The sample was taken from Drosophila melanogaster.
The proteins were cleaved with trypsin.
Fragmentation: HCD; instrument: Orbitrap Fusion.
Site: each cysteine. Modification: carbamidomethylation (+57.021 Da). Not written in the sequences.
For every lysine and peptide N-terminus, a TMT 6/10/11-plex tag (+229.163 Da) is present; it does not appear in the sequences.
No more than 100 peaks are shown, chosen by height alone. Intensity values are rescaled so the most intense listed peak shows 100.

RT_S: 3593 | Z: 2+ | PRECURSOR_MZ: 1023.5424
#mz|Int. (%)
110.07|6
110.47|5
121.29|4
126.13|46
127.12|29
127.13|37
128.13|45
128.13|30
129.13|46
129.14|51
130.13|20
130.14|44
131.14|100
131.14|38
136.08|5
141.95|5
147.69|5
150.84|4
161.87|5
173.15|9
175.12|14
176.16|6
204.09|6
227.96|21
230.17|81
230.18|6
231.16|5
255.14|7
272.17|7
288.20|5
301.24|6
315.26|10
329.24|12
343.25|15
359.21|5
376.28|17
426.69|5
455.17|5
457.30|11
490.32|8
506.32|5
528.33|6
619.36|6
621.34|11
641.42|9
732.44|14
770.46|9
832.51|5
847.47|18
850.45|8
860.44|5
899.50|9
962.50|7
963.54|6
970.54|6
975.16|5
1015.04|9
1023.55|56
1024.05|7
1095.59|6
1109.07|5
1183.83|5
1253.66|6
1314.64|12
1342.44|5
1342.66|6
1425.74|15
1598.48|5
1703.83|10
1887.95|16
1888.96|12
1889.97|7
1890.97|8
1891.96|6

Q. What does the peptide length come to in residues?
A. Peptide length = 16 residues.

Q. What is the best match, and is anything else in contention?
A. IYDTAGLQGEQQQLPR
Estimated probability: 0.95
Alternatives: n/a

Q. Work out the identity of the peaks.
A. 175.12 y1, 272.17 y2, 1253.66 y11, 1425.74 y13, 1703.83 y15, 343.25 b1, 506.32 b2, 621.34 b3, 850.45 b6, 963.54 b7, 255.14 y2-NH3, 315.26 a1, 1015.04 precursor-NH3^2, 1023.55 precursor^2, 136.08 immonium Y, 230.17 intact tag, 126.13 reporter, 127.12 reporter, 127.13 reporter, 128.13 reporter, 128.13 reporter, 129.13 reporter, 129.14 reporter, 130.13 reporter, 130.14 reporter, 131.14 reporter, 131.14 reporter, 1024.05 precursor^2 M+1
Probably co-isolated: VQALEEANNDLENK, charge 2, m/z 1023.05; its peaks: 376.28 y1, 457.30 b2, 490.32 y2, 528.33 b3, 619.36 y3, 641.42 b4, 732.44 y4, 770.46 b5, 847.47 y5, 899.50 b6, 970.54 b7